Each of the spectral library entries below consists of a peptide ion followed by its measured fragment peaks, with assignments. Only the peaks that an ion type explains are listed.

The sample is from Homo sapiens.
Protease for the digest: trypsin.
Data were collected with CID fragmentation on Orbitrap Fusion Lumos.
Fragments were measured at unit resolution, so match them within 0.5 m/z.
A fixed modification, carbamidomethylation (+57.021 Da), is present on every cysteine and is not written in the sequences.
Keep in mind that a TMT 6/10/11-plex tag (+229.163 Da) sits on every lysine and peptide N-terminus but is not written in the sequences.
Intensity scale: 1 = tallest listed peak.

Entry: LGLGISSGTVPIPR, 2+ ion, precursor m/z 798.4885
mz=255.25; h=0.128; assignment=y2-NH3+
mz=315.36; h=0.146; assignment=a1+
mz=343.35; h=0.237; assignment=b1+
mz=400.36; h=0.336; assignment=b2+
mz=482.42; h=0.386; assignment=y4+
mz=485.45; h=0.218; assignment=a3+
mz=513.50; h=0.331; assignment=b3+
mz=570.49; h=0.396; assignment=b4+
mz=655.58; h=0.160; assignment=a5+
mz=683.58; h=0.407; assignment=b5+
mz=739.58; h=0.140; assignment=y7+
mz=770.63; h=0.640; assignment=b6+
mz=789.56; h=0.316; assignment=p-H2O++
mz=826.63; h=0.204; assignment=y8+
mz=913.63; h=0.685; assignment=y9+
mz=914.69; h=0.129; assignment=b8+
mz=997.69; h=0.126; assignment=b9-H2O+
mz=1015.73; h=0.318; assignment=b9+
mz=1026.72; h=0.234; assignment=y10+
mz=1083.79; h=0.963; assignment=y11+
mz=1096.81; h=0.224; assignment=b10-H2O+
mz=1114.80; h=0.585; assignment=b10+
mz=1196.79; h=0.251; assignment=y12+
mz=1253.87; h=1.000; assignment=y13+
mz=1324.89; h=0.412; assignment=b12+
Conf.: 0.99

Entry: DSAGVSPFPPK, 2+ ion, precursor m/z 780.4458
mz=345.26; h=0.087; assignment=b1+
mz=376.34; h=0.373; assignment=y1+
mz=473.41; h=0.187; assignment=y2+
mz=503.36; h=0.096; assignment=b3+
mz=529.29; h=0.076; assignment=y8++
mz=560.33; h=0.191; assignment=b4+
mz=570.41; h=1.000; assignment=y3+
mz=631.44; h=0.150; assignment=a5+
mz=659.38; h=0.478; assignment=b5+
mz=728.46; h=0.114; assignment=b6-H2O+
mz=746.46; h=0.523; assignment=b6+
mz=771.48; h=0.393; assignment=p-H2O++
mz=814.55; h=0.406; assignment=y5+
mz=901.58; h=0.470; assignment=y6+
mz=962.54; h=0.163; assignment=a8+
mz=990.63; h=0.799; assignment=b8+
mz=1057.68; h=0.144; assignment=y8+
mz=1087.67; h=0.079; assignment=b9+
mz=1215.73; h=0.128; assignment=y10+
Conf.: 0.99

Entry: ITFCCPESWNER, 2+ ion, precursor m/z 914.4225
mz=315.29; h=0.284; assignment=a1+
mz=343.32; h=0.254; assignment=b1+
mz=444.29; h=0.256; assignment=b2+
mz=591.51; h=0.311; assignment=b3+
mz=691.39; h=1.000; assignment=y5+
mz=751.60; h=0.315; assignment=b4+
mz=820.53; h=0.235; assignment=y6+
mz=883.43; h=0.676; assignment=a5+
mz=1137.57; h=0.469; assignment=b7+
mz=1237.53; h=0.272; assignment=y9+
mz=1485.66; h=0.342; assignment=y11+
Conf.: 0.99

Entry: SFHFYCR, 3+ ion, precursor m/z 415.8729
mz=120.09; h=0.048; assignment=imm. F
mz=301.21; h=0.938; assignment=b3++
mz=323.25; h=0.236; assignment=y4++
mz=335.16; h=0.157; assignment=y2+
mz=374.77; h=0.334; assignment=b4++
mz=391.66; h=0.083; assignment=y5++
mz=436.29; h=0.054; assignment=a2+
mz=446.29; h=0.041; assignment=b2-H2O+
mz=464.31; h=0.907; assignment=b2+
mz=498.26; h=0.927; assignment=y3+
mz=499.31; h=0.038; assignment=y3+ isotope
mz=573.41; h=0.028; assignment=a3+
mz=601.36; h=0.519; assignment=b3+
mz=602.38; h=0.043; assignment=b3+ isotope
mz=645.34; h=1.000; assignment=y4+
mz=646.34; h=0.090; assignment=y4+ isotope
Conf.: 0.99